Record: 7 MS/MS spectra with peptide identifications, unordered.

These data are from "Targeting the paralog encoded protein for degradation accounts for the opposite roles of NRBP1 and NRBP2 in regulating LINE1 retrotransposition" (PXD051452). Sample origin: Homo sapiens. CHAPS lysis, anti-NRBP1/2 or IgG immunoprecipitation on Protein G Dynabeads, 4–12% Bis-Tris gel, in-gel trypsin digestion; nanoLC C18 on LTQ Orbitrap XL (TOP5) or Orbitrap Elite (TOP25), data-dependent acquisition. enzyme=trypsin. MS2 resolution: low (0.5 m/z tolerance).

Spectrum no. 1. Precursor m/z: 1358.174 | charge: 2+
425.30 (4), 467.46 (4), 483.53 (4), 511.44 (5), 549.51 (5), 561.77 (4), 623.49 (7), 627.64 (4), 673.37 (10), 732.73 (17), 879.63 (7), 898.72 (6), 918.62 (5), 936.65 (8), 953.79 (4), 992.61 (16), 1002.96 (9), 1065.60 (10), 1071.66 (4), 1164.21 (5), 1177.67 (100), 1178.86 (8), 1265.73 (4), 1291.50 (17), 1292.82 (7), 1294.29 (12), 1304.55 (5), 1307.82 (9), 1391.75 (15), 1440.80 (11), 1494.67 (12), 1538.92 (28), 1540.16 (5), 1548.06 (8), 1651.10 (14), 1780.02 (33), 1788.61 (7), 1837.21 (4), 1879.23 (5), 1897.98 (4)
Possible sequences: {"GEGQGLVPVVEC[Carbamidomethyl]VVDGQLFSGSQTPR": "90%"}
Chemical formula: C116H187N33O40S | Protein: Ataxin-1-like (ATXN1L, P0C7T5)
Ion assignments:
425.30 4 unassigned
467.46 4 unassigned
483.53 4 y(4)-H2O
511.44 5 unassigned
549.51 5 unassigned
561.77 4 unassigned
623.49 7 b(7)-H2O
627.64 4 y(6)-H2O
673.37 10 unassigned
732.73 17 y(7)
879.63 7 y(8)
898.72 6 unassigned
918.62 5 b(10)-H2O
936.65 8 b(10)
953.79 4 unassigned
992.61 16 y(9)
1002.96 9 unassigned
1065.60 10 b(11)
1071.66 4 unassigned
1164.21 5 unassigned
1177.67 100 y(11)
1178.86 8 y(11) M+1
1265.73 4 unassigned
1291.50 17 unassigned
1292.82 7 y(12)
1294.29 12 unassigned
1304.55 5 unassigned
1307.82 9 b(13)-NH3
1391.75 15 y(13)
1440.80 11 unassigned
1494.67 12 unassigned
1538.92 28 b(15)
1540.16 5 unassigned
1548.06 8 unassigned
1651.10 14 y(15)
1780.02 33 y(16)
1788.61 7 unassigned
1837.21 4 b(18)
1879.23 5 y(17)
1897.98 4 unassigned

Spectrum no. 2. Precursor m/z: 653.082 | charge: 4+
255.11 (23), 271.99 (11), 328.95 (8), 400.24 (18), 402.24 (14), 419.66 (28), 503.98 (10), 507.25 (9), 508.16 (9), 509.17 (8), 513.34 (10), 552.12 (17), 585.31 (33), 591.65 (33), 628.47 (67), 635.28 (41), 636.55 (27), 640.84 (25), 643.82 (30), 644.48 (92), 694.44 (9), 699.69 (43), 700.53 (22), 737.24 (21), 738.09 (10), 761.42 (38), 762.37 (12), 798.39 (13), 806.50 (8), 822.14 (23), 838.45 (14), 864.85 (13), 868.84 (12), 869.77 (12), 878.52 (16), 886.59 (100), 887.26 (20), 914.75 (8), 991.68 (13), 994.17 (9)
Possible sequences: {"APSATSPSGQLPHHSSTQPLDLAPGR": "90%"}
Chemical formula: C111H177N35O38 | Protein: Ataxin-1-like (ATXN1L, P0C7T5)
Ion assignments:
255.11 23 unassigned
271.99 11 unassigned
328.95 8 unassigned
400.24 18 y(4)
402.24 14 unassigned
419.66 28 unassigned
503.98 10 unassigned
507.25 9 unassigned
508.16 9 unassigned
509.17 8 unassigned
513.34 10 y(5)
552.12 17 unassigned
585.31 33 unassigned
591.65 33 b(18)+++
628.47 67 y(6)
635.28 41 unassigned
636.55 27 unassigned
640.84 25 unassigned
643.82 30 unassigned
644.48 92 unassigned
694.44 9 unassigned
699.69 43 unassigned
700.53 22 unassigned
737.24 21 unassigned
738.09 10 unassigned
761.42 38 b(23)+++
762.37 12 unassigned
798.39 13 unassigned
806.50 8 unassigned
822.14 23 unassigned
838.45 14 y(8)
864.85 13 unassigned
868.84 12 unassigned
869.77 12 unassigned
878.52 16 unassigned
886.59 100 b(18)++
887.26 20 unassigned
914.75 8 unassigned
991.68 13 b(20)++
994.17 9 unassigned

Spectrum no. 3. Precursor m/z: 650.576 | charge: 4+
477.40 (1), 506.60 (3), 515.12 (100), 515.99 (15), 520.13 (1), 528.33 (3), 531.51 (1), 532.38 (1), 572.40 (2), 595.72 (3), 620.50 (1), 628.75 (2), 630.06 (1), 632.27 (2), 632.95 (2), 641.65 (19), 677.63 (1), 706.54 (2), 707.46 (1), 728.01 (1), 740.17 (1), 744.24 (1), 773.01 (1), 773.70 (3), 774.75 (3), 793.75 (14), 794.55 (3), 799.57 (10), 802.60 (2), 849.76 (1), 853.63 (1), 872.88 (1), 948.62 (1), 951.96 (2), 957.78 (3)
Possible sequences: {"[Gln->pyro-Glu]-QRRDFLGEASIM[Oxidation]GQFDHPNIIR": "90%"}
Chemical formula: C113H175N35O34S | Protein: Ephrin type-A receptor 3 (EPHA3, P29320)
Ion assignments:
477.40 1 unassigned
506.60 3 y(8)++
515.12 100 y(4)
515.99 15 y(4) M+1
520.13 1 unassigned
528.33 3 unassigned
531.51 1 unassigned
532.38 1 unassigned
572.40 2 b(10)++
595.72 3 unassigned
620.50 1 unassigned
628.75 2 unassigned
630.06 1 unassigned
632.27 2 unassigned
632.95 2 unassigned
641.65 19 unassigned
677.63 1 unassigned
706.54 2 unassigned
707.46 1 unassigned
728.01 1 unassigned
740.17 1 unassigned
744.24 1 unassigned
773.01 1 unassigned
773.70 3 unassigned
774.75 3 unassigned
793.75 14 unassigned
794.55 3 unassigned
799.57 10 b(6) or y(14)-NH3++
802.60 2 unassigned
849.76 1 unassigned
853.63 1 unassigned
872.88 1 unassigned
948.62 1 unassigned
951.96 2 unassigned
957.78 3 y(17)++

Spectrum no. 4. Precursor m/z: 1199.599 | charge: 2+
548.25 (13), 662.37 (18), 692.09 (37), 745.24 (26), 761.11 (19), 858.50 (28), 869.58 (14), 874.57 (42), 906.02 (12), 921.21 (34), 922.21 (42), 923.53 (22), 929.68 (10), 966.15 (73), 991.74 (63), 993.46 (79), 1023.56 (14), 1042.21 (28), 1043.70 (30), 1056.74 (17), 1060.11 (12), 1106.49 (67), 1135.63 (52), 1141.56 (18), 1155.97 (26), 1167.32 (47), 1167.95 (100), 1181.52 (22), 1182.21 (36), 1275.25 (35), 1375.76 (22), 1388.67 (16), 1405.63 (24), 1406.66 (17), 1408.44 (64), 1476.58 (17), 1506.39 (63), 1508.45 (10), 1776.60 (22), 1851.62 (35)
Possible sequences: {"[Gln->pyro-Glu]-QDQIHSSIVSTLLALM[Oxidation]DGLDSR": "90%"}
Chemical formula: C101H168N28O37S | Protein: ATPase family AAA domain-containing protein 2 (ATAD2, Q6PL18)
Ion assignments:
548.25 13 unassigned
662.37 18 y(6)
692.09 37 b(6)
745.24 26 unassigned
761.11 19 b(7)-H2O
858.50 28 unassigned
869.58 14 unassigned
874.57 42 unassigned
906.02 12 unassigned
921.21 34 unassigned
922.21 42 y(8)
923.53 22 unassigned
929.68 10 unassigned
966.15 73 y(18)++
991.74 63 unassigned
993.46 79 y(9)
1023.56 14 unassigned
1042.21 28 unassigned
1043.70 30 unassigned
1056.74 17 unassigned
1060.11 12 unassigned
1106.49 67 y(10)
1135.63 52 unassigned
1141.56 18 unassigned
1155.97 26 unassigned
1167.32 47 unassigned
1167.95 100 unassigned
1181.52 22 unassigned
1182.21 36 unassigned
1275.25 35 unassigned
1375.76 22 unassigned
1388.67 16 b(13)-NH3
1405.63 24 b(13)
1406.66 17 b(13) M+1
1408.44 64 unassigned
1476.58 17 b(14)
1506.39 63 y(14)
1508.45 10 unassigned
1776.60 22 unassigned
1851.62 35 b(17)

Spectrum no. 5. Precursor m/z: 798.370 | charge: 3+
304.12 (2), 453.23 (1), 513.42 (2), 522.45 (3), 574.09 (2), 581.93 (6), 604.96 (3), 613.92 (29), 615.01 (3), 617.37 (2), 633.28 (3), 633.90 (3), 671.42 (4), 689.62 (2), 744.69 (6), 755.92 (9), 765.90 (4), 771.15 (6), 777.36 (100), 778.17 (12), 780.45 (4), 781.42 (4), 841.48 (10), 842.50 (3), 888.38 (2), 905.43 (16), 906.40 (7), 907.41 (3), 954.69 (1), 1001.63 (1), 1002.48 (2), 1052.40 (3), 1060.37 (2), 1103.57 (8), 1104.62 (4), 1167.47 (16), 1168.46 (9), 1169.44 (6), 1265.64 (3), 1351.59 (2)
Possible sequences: {"RAAYLNM[Oxidation]SEDPSHPSM[Oxidation]ALNTR": "90%"}
Chemical formula: C98H157N31O35S2 | Protein: Chromodomain-helicase-DNA-binding protein 4 (CHD4, Q14839)
Ion assignments:
304.12 2 unassigned
453.23 1 unassigned
513.42 2 unassigned
522.45 3 unassigned
574.09 2 unassigned
581.93 6 unassigned
604.96 3 y(11)-H2O++
613.92 29 y(11)++
615.01 3 unassigned
617.37 2 unassigned
633.28 3 unassigned
633.90 3 unassigned
671.42 4 unassigned
689.62 2 unassigned
744.69 6 b(13)++
755.92 9 unassigned
765.90 4 unassigned
771.15 6 unassigned
777.36 100 unassigned
778.17 12 unassigned
780.45 4 unassigned
781.42 4 unassigned
841.48 10 unassigned
842.50 3 unassigned
888.38 2 unassigned
905.43 16 y(8)
906.40 7 unassigned
907.41 3 unassigned
954.69 1 unassigned
1001.63 1 unassigned
1002.48 2 unassigned
1052.40 3 b(9)
1060.37 2 unassigned
1103.57 8 unassigned
1104.62 4 unassigned
1167.47 16 b(10)
1168.46 9 b(10) M+1
1169.44 6 unassigned
1265.64 3 unassigned
1351.59 2 b(12)

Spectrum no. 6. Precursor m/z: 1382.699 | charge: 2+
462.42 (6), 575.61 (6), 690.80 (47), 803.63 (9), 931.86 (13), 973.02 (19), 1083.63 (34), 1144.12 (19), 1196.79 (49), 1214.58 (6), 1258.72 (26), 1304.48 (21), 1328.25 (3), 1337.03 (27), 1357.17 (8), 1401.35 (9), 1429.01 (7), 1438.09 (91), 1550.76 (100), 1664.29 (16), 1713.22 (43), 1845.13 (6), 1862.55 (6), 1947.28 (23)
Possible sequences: {"QITASELLSSAIITEEM[Oxidation]LQDLETGR": "90%"}
Chemical formula: C116H198N30O45S | Protein: Epiplakin (EPPK1, P58107)
Ion assignments:
462.42 6 y(4)
575.61 6 y(5)
690.80 47 y(6)
803.63 9 unassigned
931.86 13 y(8)
973.02 19 unassigned
1083.63 34 b(11)-H2O
1144.12 19 unassigned
1196.79 49 b(12)-H2O
1214.58 6 unassigned
1258.72 26 unassigned
1304.48 21 unassigned
1328.25 3 unassigned
1337.03 27 y(11)
1357.17 8 unassigned
1401.35 9 unassigned
1429.01 7 b(14)
1438.09 91 y(12)
1550.76 100 y(13)
1664.29 16 y(14)
1713.22 43 unassigned
1845.13 6 unassigned
1862.55 6 unassigned
1947.28 23 b(18)

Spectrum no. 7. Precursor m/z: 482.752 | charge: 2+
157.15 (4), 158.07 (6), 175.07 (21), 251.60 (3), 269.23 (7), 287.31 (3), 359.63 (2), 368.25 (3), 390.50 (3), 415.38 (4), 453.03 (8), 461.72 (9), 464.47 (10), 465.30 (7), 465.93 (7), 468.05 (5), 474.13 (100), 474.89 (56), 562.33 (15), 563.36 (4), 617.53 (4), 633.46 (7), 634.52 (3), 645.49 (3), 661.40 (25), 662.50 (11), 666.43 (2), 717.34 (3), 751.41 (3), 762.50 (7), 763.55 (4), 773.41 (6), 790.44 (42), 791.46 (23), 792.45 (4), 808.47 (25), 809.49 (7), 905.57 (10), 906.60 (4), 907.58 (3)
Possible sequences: {"RGGGSFVER": "99%"}
Chemical formula: C40H65N15O13 | Protein: SH3KBP1-binding protein 1 (SHKBP1, Q8TBC3)
Ion assignments:
157.15 4 y(1)-H2O
158.07 6 y(1)-NH3
175.07 21 y(1)
251.60 3 unassigned
269.23 7 unassigned
287.31 3 unassigned
359.63 2 unassigned
368.25 3 unassigned
390.50 3 unassigned
415.38 4 b(5)
453.03 8 unassigned
461.72 9 unassigned
464.47 10 unassigned
465.30 7 unassigned
465.93 7 unassigned
468.05 5 unassigned
474.13 100 p-H2O++
474.89 56 unassigned
562.33 15 b(6)
563.36 4 b(6) M+1
617.53 4 unassigned
633.46 7 a(7)
634.52 3 unassigned
645.49 3 unassigned
661.40 25 b(7)
662.50 11 b(7) M+1
666.43 2 unassigned
717.34 3 unassigned
751.41 3 y(7)
762.50 7 a(8)
763.55 4 unassigned
773.41 6 b(8)-NH3
790.44 42 b(8)
791.46 23 unassigned
792.45 4 unassigned
808.47 25 y(8)
809.49 7 y(8) M+1
905.57 10 unassigned
906.60 4 unassigned
907.58 3 unassigned